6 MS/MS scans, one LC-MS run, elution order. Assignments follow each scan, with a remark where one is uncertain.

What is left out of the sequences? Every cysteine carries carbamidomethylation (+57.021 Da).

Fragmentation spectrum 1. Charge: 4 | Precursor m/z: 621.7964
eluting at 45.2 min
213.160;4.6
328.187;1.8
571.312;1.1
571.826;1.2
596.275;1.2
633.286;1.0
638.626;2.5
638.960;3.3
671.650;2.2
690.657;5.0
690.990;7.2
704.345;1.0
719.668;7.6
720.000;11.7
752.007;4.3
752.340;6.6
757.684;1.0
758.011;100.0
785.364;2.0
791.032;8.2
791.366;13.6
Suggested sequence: IVDSGVQTDDEETADRTYASRR
How sure: 0.90
Calculated monoisotopic mass: 2483.1524 Da
Bonds covered: 7 of 21
Measured neutral mass: 2483.156 Da
Peak identities: 213.160 (b2) | 328.187 (b3) | 571.312 (b6) | 638.626 (y16^3+) | 638.960 (y16^3+ 13C) | 671.650 (y17^3+) | 690.657 (y18^3+) | 690.990 (y18^3+ 13C) | 719.668 (y19^3+) | 720.000 (y19^3+ 13C) | 758.011 (y20^3+) | 785.364 (y13^2+) | 791.032 (y21^3+) | 791.366 (y21^3+ 13C)

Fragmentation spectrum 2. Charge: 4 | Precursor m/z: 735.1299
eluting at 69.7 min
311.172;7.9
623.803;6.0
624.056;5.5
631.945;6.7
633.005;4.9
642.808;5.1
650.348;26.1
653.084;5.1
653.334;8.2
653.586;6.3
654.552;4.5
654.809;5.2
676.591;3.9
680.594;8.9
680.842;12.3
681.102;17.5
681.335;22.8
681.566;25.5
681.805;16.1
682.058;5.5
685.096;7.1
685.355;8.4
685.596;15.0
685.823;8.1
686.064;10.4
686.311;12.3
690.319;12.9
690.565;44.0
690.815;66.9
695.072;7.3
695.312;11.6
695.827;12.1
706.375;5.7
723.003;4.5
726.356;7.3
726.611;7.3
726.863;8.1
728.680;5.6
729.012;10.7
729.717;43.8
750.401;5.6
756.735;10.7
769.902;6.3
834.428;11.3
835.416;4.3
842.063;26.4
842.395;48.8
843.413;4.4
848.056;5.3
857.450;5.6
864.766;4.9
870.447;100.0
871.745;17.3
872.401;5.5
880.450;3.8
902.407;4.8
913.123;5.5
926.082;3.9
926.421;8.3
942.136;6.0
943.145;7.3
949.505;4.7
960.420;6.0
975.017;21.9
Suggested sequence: ISQPEDSRQPSNVIRQPLGPDGSQGFK
How sure: 0.60
Measured neutral mass: 2936.490 Da
Peak identities: 311.172 (b3-H2O) | 633.005 (y18^3+) | 653.084 (y24^4+) | 653.334 (y24^4+ 13C) | 653.586 (y24^4+ 13C2) | 685.096 (y25^4+) | 685.355 (y13-NH3^2+) | 750.401 (y14^2+) | 756.735 (y21^3+) | 870.447 (y24^3+) | 913.123 (y25^3+) | 942.136 (y26^3+)

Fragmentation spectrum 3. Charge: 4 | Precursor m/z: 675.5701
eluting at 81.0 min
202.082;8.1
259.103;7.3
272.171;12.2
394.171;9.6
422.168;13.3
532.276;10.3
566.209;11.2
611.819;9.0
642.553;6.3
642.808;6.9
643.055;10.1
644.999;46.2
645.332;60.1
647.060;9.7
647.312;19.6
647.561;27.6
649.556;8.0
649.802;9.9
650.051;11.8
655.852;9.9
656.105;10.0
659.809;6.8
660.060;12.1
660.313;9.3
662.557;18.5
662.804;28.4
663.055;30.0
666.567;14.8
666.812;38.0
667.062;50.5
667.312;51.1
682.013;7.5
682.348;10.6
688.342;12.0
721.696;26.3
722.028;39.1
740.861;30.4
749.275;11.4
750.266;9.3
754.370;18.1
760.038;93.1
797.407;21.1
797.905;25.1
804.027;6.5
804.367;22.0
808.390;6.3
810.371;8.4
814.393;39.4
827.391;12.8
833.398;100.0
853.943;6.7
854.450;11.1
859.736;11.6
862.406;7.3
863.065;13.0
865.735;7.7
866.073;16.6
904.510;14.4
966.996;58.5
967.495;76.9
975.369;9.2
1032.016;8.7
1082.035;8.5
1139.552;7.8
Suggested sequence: NSGYDTEPEIIEETNVDRVHEPR
How sure: 0.99
Calculated monoisotopic mass: 2698.2471 Da
Bonds covered: 11 of 22
Measured neutral mass: 2698.251 Da
Peak identities: 202.082 (b2) | 259.103 (b3) | 272.171 (y2) | 394.171 (a4) | 422.168 (b4) | 611.819 (y10^2+) | 644.999 (y16^3+) | 645.332 (y16^3+ 13C) | 647.060 (y22^4+) | 647.312 (y22^4+ 13C) | 647.561 (y22^4+ 13C2) | 721.696 (y18^3+) | 722.028 (y18^3+ 13C) | 740.861 (y12^2+) | 749.275 (b7-H2O) | 750.266 (b7-NH3) | 760.038 (y19^3+) | 797.407 (y13^2+) | 797.905 (y13^2+ 13C) | 814.393 (y20^3+) | 833.398 (y21^3+) | 853.943 (y14^2+) | 854.450 (y14^2+ 13C) | 862.406 (y22^3+) | 966.996 (y16^2+) | 967.495 (y16^2+ 13C) | 975.369 (b9-H2O) | 1082.035 (y18^2+) | 1139.552 (y19^2+)

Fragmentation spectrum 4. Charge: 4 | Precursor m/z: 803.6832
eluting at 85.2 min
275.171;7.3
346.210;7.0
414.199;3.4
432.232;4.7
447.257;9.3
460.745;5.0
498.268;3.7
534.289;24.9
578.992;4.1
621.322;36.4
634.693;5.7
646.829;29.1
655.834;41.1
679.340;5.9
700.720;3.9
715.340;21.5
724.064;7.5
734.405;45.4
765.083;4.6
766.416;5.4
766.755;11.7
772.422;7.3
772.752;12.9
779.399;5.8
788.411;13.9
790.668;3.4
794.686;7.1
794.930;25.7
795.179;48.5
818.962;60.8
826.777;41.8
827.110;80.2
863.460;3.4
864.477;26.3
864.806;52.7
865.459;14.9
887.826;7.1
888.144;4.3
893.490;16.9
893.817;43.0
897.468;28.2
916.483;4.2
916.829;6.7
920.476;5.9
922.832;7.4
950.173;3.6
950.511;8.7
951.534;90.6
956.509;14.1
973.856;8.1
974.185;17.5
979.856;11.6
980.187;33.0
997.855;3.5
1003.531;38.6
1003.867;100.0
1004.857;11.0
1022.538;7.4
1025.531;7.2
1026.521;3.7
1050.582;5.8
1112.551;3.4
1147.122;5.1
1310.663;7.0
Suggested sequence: RPPLCPAAGPPVRPGLPPAPTSQYLSSTAAGK
How sure: 0.90
Calculated monoisotopic mass: 3210.6972 Da
Bonds covered: 15 of 31
Measured neutral mass: 3210.704 Da
Peak identities: 275.171 (y3) | 346.210 (y4) | 414.199 (internal-PTSQ) | 432.232 (b8^2+) | 447.257 (y5) | 460.745 (b9^2+) | 534.289 (y6) | 621.322 (y7) | 634.693 (b19^3+) | 646.829 (y13-H2O^2+) | 655.834 (y13^2+) | 700.720 (b21^3+) | 734.405 (y8) | 772.422 (b23^3+) | 772.752 (b23^3+ 13C) | 779.399 (y16-H2O^2+) | 788.411 (y16^2+) | 818.962 (b16^2+) | 826.777 (b24^3+) | 827.110 (b24^3+ 13C) | 863.460 (b8) | 864.477 (b25^3+) | 864.806 (b25^3+ 13C) | 893.490 (b26^3+) | 893.817 (b26^3+ 13C) | 897.468 (y9) | 920.476 (b9) | 951.534 (b19^2+) | 979.856 (b29^3+) | 980.187 (b29^3+ 13C) | 1003.531 (b30^3+) | 1003.867 (b30^3+ 13C) | 1022.538 (b31^3+) | 1025.531 (y10) | 1050.582 (b21^2+) | 1112.551 (y11) | 1310.663 (y13)

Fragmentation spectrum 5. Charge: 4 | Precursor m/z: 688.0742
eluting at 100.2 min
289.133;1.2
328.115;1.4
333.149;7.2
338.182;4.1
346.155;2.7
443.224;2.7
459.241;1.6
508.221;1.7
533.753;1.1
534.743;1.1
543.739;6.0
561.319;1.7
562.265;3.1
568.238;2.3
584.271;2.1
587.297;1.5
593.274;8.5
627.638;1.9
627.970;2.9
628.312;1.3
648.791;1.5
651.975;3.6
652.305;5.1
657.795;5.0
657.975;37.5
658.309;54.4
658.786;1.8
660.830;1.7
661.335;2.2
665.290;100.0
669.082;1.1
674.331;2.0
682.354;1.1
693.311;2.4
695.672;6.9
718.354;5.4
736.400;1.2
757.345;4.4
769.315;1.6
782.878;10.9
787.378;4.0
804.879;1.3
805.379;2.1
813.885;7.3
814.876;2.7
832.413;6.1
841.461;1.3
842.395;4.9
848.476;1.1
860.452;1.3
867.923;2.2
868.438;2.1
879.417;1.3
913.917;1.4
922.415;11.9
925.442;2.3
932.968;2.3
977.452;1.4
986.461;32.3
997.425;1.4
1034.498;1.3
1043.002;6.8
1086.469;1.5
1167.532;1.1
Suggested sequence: EGAREEDLDAVEAQIGCKLPDDYR
How sure: 0.99
Calculated monoisotopic mass: 2748.2661 Da
Bonds covered: 14 of 23
Measured neutral mass: 2748.268 Da
Peak identities: 289.133 (internal-CK) | 328.115 (internal-PDD) | 333.149 (y5^2+) | 338.182 (y2) | 346.155 (internal-GCK) | 459.241 (internal-IGCK) | 508.221 (b9^2+) | 533.753 (y8^2+) | 543.739 (b10^2+) | 562.265 (y9^2+) | 568.238 (y4) | 584.271 (b11-H2O^2+) | 593.274 (b11^2+) | 648.791 (b12-H2O^2+) | 657.795 (b12^2+) | 657.975 (b18^3+) | 658.309 (b18^3+ 13C) | 665.290 (y5) | 693.311 (b13^2+) | 695.672 (b19^3+) | 718.354 (y12^2+) | 757.345 (b14^2+) | 769.315 (b7-H2O) | 782.878 (y13^2+) | 804.879 (b15-H2O^2+) | 805.379 (b15-NH3^2+) | 813.885 (b15^2+) | 832.413 (y14^2+) | 842.395 (b16^2+) | 867.923 (y15^2+) | 922.415 (b17^2+) | 925.442 (y16^2+) | 977.452 (b18-H2O^2+) | 986.461 (b18^2+) | 997.425 (b9-H2O) | 1034.498 (b19-NH3^2+) | 1043.002 (b19^2+) | 1086.469 (b10) | 1167.532 (b11-H2O)

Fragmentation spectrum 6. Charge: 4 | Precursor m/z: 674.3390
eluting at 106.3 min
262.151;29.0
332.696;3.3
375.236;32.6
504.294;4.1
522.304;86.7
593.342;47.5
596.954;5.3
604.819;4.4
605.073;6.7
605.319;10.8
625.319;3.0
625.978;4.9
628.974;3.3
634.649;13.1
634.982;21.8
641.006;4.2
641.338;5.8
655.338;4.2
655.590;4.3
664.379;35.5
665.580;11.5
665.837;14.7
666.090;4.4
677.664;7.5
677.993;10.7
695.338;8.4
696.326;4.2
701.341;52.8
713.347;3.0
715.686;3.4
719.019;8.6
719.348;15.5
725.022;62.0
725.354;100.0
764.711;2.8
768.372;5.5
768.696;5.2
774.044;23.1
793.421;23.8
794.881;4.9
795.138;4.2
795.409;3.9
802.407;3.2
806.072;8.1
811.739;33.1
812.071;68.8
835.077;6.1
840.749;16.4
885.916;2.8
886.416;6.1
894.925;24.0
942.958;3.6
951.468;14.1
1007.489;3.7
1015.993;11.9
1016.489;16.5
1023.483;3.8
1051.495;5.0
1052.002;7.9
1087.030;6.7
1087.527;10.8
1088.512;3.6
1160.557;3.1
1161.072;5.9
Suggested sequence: EKPELAEPSHLNGPSSDLEAAFLSR
How sure: 0.90
Calculated monoisotopic mass: 2693.3297 Da
Bonds covered: 8 of 24
Measured neutral mass: 2693.327 Da
Peak identities: 262.151 (y2) | 332.696 (y6^2+) | 375.236 (y3) | 504.294 (y4-H2O) | 522.304 (y4) | 593.342 (y5) | 596.954 (b17^3+) | 634.649 (b18^3+) | 634.982 (b18^3+ 13C) | 664.379 (y6) | 677.664 (b19^3+) | 677.993 (b19^3+ 13C) | 701.341 (b20^3+) | 725.022 (b21^3+) | 725.354 (b21^3+ 13C) | 774.044 (b22^3+) | 793.421 (y7) | 811.739 (b23^3+) | 812.071 (b23^3+ 13C) | 840.749 (b24^3+) | 885.916 (b17-H2O^2+) | 886.416 (b17-NH3^2+) | 894.925 (b17^2+) | 942.958 (b18-NH3^2+) | 951.468 (b18^2+) | 1015.993 (b19^2+) | 1016.489 (b19^2+ 13C) | 1087.030 (b21^2+) | 1087.527 (b21^2+ 13C) | 1160.557 (b22^2+)

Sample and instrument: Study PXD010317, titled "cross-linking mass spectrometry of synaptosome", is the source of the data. Sample organism: Mus musculus. Sample details: run type: fraction series; strain: C57BL/6; material: cerebellum; extract: synaptosome fraction; treatment: DSSO cross-linking; fraction: SCX fraction 17. Protein cleavage by trypsin. Setup: LTQ Orbitrap Elite, CID.